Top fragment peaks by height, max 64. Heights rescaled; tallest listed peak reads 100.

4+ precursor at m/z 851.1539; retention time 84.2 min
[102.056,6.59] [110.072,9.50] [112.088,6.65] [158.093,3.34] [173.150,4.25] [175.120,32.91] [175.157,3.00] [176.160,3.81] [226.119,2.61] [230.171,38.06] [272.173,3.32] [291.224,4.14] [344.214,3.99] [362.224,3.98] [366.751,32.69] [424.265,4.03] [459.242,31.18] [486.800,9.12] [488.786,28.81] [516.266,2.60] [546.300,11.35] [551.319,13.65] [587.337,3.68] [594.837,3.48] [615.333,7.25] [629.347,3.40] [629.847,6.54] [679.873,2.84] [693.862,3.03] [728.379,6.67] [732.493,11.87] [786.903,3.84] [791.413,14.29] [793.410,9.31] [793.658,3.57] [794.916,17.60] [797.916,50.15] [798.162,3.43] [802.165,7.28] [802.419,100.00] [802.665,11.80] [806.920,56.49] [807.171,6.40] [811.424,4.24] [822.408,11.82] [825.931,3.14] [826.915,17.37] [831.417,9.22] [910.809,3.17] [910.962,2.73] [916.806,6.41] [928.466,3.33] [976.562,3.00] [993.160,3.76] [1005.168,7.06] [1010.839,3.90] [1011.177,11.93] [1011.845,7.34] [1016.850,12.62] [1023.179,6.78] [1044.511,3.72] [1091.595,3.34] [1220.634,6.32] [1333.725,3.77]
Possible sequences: {"(tmt)-NDGVK(tmt)ESS(ph)ES(ph)TNTTIEDEDTK(tmt)VR": "long shot", "(tmt)-NDGVK(tmt)ESS(ph)ESTNT(ph)TIEDEDTK(tmt)VR": "long shot", "(tmt)-NDGVK(tmt)ESS(ph)ESTNTT(ph)IEDEDTK(tmt)VR": "long shot", "(tmt)-NDGVK(tmt)ESS(ph)EST(ph)NTTIEDEDTK(tmt)VR": "long shot"}
The peaks do not settle the modification site.
Marked peaks (first sequence): 102.056 is immonium E | 112.088 is immonium R-NH3 | 158.093 is y1-NH3 | 175.120 is y1 | 230.171 is whole tag | 344.214 is b1 | 366.751 is y4²⁺ | 424.265 is y5²⁺ | 459.242 is b2 | 486.800 is b5²⁺ | 488.786 is y6²⁺ | 516.266 is b3 | 546.300 is y7²⁺ | 551.319 is b6²⁺ | 587.337 is a4 | 594.837 is b7²⁺ | 615.333 is b4 | 629.347 is b8-H3PO4²⁺ | 732.493 is y4 | 976.562 is y6 | 1091.595 is y7 | 1220.634 is y8 | 1333.725 is y9

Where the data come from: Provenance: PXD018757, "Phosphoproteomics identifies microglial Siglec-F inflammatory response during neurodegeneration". Sample from Mus musculus. The enzyme used for digestion was trypsin. For these spectra the fragmentation method was HCD.